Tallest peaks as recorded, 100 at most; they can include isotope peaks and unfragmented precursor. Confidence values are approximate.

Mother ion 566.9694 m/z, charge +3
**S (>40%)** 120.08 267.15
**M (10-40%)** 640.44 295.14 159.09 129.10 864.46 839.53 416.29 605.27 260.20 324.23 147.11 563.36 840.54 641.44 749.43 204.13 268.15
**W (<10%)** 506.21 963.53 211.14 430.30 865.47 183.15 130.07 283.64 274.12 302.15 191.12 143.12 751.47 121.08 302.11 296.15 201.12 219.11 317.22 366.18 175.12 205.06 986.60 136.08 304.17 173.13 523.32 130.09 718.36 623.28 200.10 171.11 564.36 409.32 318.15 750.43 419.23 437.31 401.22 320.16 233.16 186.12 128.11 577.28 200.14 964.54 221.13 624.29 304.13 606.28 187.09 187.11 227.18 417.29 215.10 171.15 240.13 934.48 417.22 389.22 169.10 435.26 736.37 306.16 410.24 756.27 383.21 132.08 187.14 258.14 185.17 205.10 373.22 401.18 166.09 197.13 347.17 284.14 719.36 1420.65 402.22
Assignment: FATVM[Oxidation]GLVDWFGVLK, probability 0.99
Modifications: oxidation on M5
Precursor error: +0.7 ppm
Cleavages seen: 11 of 14
Measured neutral mass: 1697.886 Da
Order not fixed by the main ion series: F1-A2, M5-G6, G12-V13
Fragment matches: y1+ 147.11; y2+ 260.20; y4+ 416.29; y5+ 563.36; y6+ 749.43; y7+ 864.46; y8+ 963.53; b2+ 219.11; b3+ 320.16; b4+ 419.23; b6+ 623.28; b7+ 736.37; y1-H2O+ 129.10; y1-NH3+ 130.09; b3-H2O+ 302.15; b4-H2O+ 401.22; b6-H2O+ 605.27; b7-H2O+ 718.36; a2+ 191.12; int(VM[Oxidation]G) 304.13; int(FGV) 304.17; int(M[Oxidation]GL) 318.15; int(VDW) 401.18; int(VM[Oxidation]GL) 417.22; int(DWFG) 506.21; imm. F 120.08; imm. W 159.09; imm. F isotope 121.08; y4+ isotope 417.29; y5+ isotope 564.36; b6-H2O+ isotope 606.28; b6+ isotope 624.29; b7-H2O+ isotope 719.36; y6+ isotope 750.43; y7+ isotope 865.47; y8+ isotope 964.54
Apparently also in the isolation window: FFAQPILLGK [z=2] - y2+ 204.13; b2+ 295.14; y3+ 317.22; b3+ 366.18; y4+ 430.30; y6+ 640.44; y8+ 839.53; y9+ 986.60

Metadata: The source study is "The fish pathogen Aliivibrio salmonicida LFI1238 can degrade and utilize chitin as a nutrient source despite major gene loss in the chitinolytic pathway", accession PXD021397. Source species: Aliivibrio salmonicida LFI1238. The digestion used trypsin. The mass spectrometer used was Q Exactive, with HCD as the fragmentation method.